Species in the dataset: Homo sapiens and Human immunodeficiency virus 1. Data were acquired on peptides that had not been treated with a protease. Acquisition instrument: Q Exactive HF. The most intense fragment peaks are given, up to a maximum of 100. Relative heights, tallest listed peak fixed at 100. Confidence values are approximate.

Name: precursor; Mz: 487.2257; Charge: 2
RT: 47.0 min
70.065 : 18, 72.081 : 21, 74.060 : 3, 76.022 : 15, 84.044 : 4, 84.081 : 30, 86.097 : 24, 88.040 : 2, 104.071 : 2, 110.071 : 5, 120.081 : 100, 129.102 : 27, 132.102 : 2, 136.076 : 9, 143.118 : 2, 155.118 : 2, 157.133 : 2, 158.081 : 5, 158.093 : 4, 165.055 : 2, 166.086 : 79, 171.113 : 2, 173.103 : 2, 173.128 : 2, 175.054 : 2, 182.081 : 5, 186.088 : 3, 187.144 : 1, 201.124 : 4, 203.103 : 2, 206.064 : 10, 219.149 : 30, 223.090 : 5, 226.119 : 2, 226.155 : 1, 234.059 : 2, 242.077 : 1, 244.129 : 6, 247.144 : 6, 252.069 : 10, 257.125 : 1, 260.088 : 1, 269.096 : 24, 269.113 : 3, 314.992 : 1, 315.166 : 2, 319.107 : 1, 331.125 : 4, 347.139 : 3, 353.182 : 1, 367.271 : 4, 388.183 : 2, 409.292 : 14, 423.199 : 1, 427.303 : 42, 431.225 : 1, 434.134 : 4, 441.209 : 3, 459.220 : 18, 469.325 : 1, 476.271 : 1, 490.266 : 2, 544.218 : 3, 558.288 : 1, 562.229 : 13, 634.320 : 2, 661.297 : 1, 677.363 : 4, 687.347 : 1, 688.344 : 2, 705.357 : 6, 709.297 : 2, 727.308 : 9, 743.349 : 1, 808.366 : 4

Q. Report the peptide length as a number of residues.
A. Its length is 9 residues.

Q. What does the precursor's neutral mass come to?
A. 972.437 Da, found by subtracting 1.00728 from the m/z and multiplying the difference by 2.

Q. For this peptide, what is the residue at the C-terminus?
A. F = phenylalanine.

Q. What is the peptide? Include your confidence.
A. FVKDSGACF
Probability: 99%

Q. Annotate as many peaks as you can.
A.
- 72.08: immonium V
- 84.08: immonium K-NH3
- 88.04: immonium D
- 120.08: immonium F
- 166.09: y(1)
- 175.05: int(AC)
- 219.15: a(2)
- 242.08: int(DSG-H2O)
- 244.13: int(KD)
- 247.14: b(2)
- 260.09: int(DSG)
- 269.10: y(2)
- 319.11: int(SGAC)
- 331.13: int(DSGA)
- 353.18: b(7)++
- 388.18: int(KDSG)
- 490.27: b(4)
- 634.32: b(6)
- 677.36: a(7)
- 687.35: b(7)-H2O
- 705.36: b(7)
- 709.30: y(7)-H2O
- 727.31: y(7)
- 808.37: b(8)

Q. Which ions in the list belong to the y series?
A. y1, y2 and y7.

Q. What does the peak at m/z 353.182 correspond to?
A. The annotation at m/z 353.182 is b(7)++, which stands for the first 7 residues (FVKDSGA), charge 2+.

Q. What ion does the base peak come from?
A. The signal at m/z 120.081 is annotated immonium F: the immonium ion of phenylalanine.